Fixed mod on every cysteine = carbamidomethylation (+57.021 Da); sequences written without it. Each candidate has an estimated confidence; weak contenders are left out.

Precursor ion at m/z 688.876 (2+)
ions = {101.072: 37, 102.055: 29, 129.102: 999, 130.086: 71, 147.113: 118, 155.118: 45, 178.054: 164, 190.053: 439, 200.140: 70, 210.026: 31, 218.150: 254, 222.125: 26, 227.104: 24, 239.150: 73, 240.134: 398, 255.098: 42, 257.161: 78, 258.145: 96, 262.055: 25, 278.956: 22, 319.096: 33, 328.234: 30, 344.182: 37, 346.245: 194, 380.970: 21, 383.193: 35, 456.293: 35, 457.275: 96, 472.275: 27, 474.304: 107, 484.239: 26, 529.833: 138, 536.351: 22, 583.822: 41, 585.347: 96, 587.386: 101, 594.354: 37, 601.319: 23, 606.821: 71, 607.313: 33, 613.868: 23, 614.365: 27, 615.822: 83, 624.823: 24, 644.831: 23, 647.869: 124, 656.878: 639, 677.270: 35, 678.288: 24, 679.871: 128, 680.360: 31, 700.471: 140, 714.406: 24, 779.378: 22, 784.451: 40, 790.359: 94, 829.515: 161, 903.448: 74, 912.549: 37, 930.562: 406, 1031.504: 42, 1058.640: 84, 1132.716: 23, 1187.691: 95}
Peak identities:
y1 +K	147.113
y2 +A	218.150
y3 +K	346.245
y4 +Q	474.304
y5 +I	587.386
y6 +L	700.471
y7 +E	829.515
y8 +T	930.562
y9^2 +K	529.833
y10 +E	1187.691
y10^2	594.354
b1 +(ac)-M(ox)	190.053
b2 +E	319.096
b6	790.359
b7 +I	903.448
b8 +Q	1031.504
b10^2 +KA	615.822
y1-H2O	129.102
y1-NH3	130.086
y2-H2O	200.140
y3-H2O	328.234
y4-H2O	456.293
y4-NH3	457.275
y8-H2O	912.549
y10-H2O^2	585.347
b2-CH4SO	255.098
b3-CH4SO	383.193
b4-CH4SO	484.239
b10-H2O^2	606.821
b10-NH3^2	607.313
precursor-CH4SO^2	656.878
precursor-H2O^2	679.871
precursor-NH3^2	680.360
internal-EK-H2O	240.134
internal-QK	257.161
internal-EK	258.145
internal-TEL	344.182
internal-KTEL	472.275
Q immonium	101.072
E immonium	102.055
Suggested sequence: (ac)-M(ox)EKTELIQKAK
Assignment confidence: 0.99
Mods: acetylation on the N-terminus and oxidation on M1 | Calculated monoisotopic mass: 1375.7381 Da | Protein match: 14-3-3 protein theta (YWHAQ, P27348) | Protein positions: 1-11 | Taxon: Homo sapiens | Precursor neutral mass: 1375.737 Da

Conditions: The sample derives from Homo sapiens. Recorded for this sample: material: ejaculated spermatozoa. Digest: trypsin. Fragmented using HCD.